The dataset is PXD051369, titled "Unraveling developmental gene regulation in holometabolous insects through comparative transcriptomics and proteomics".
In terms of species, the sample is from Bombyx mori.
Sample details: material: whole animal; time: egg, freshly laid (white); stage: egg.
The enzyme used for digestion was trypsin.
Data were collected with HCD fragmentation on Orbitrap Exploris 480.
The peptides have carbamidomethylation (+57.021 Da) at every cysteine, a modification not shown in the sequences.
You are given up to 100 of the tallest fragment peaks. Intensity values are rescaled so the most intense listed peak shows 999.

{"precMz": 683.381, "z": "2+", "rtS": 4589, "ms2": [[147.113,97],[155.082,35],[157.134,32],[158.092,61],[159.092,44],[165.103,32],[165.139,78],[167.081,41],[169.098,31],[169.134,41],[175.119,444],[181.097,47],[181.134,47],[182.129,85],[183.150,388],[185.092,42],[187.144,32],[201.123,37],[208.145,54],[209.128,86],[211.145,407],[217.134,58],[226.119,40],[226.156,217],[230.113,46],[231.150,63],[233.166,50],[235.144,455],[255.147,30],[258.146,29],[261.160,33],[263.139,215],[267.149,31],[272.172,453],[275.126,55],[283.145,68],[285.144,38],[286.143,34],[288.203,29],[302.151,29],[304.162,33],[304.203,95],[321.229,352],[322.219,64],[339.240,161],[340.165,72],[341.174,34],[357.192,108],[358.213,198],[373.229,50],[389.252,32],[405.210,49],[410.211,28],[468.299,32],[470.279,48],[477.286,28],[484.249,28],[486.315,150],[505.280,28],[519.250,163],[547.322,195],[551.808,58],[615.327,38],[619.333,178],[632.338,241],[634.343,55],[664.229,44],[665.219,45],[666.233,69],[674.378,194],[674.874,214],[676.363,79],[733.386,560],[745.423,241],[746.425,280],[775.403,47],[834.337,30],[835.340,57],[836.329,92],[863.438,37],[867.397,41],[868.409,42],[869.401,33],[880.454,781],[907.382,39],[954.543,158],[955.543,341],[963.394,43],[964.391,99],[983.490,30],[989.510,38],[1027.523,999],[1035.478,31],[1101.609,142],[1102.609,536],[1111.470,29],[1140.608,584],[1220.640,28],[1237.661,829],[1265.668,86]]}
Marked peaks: y1 +R (175.119), y2 +L (288.203), y3 +T (389.252), y5 +GT (547.322), y6 +E (676.363), y7 +G (733.386), y8 +F (880.454), y9 +F (1027.523), y10 +L (1140.608), y11 +P (1237.661), y11²⁺ (619.333), b2 +KP (226.156), b3 +L (339.240), y1-NH3 (158.092), y11-NH3 (1220.640), b2-H2O (208.145), b2-NH3 (209.128), b3-H2O (321.229), b4-H2O (468.299), prec-H2O²⁺ (674.378), prec-NH3²⁺ (674.874), int PL-CO (183.150), int PL (211.145), int LF-CO (233.166), int LF (261.160), int PLF (358.213), int PLFF (505.280)
Potential peptides:
1. KPLFFGEGTTLR, probability 99%
Mods: none; Chemical formula: C64H100N16O17; Matched intensity: 53%; Backbone bonds with an ion: 10 of 11; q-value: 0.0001; Observed mass: 1364.747 Da; Order not fixed by the main ion series: G8-T9